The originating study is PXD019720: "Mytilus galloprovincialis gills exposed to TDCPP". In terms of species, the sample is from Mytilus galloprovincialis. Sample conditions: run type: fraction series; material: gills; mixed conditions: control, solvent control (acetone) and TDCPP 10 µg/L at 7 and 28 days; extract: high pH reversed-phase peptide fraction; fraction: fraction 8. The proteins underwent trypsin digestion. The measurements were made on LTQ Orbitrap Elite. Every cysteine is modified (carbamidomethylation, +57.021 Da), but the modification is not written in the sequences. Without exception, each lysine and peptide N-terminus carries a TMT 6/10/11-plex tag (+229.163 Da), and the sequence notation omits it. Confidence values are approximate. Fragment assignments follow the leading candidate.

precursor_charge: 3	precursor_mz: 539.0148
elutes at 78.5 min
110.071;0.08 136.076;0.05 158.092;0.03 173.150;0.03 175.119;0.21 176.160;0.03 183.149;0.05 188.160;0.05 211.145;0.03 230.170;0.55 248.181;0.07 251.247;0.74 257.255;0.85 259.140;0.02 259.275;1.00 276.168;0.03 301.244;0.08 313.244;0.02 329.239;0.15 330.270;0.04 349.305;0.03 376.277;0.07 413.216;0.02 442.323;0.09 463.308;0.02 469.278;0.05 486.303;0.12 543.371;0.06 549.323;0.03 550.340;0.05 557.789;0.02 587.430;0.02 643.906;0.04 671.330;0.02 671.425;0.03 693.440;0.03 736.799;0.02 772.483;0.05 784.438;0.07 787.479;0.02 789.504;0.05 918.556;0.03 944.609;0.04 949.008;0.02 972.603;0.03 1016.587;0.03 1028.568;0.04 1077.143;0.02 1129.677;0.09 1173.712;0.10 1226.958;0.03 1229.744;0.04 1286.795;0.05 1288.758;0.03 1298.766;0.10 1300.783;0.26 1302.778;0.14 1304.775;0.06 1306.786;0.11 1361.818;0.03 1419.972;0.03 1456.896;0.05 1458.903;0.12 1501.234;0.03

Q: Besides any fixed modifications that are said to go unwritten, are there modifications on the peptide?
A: No, none.

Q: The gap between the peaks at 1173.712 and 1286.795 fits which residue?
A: Spacing 113.083 -> leucine or isoleucine (L/I), residue mass 113.084.

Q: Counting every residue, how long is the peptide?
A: Its length is 10 residues.

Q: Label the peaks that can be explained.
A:
175.12: y1 +R
276.17: y2 +T
486.30: y4 +PI
944.61: y6 +TK
1173.71: y8 +TQ
1286.80: y9 +L
643.91: y9^2
329.24: b1 +V
442.32: b2 +L
543.37: b3 +T
671.43: b4 +Q
772.48: b5 +T
158.09: y1-NH3
259.14: y2-NH3
469.28: y4-NH3
301.24: a1
230.17: intact tag

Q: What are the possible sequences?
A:
#1 VLTQTKPITR	0.99

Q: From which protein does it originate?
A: VWFA domain-containing protein (MGAL_10B015620, A0A8B6D4Z7), residues 634 to 643.

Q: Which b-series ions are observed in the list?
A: b1, b2, b3, b4 and b5.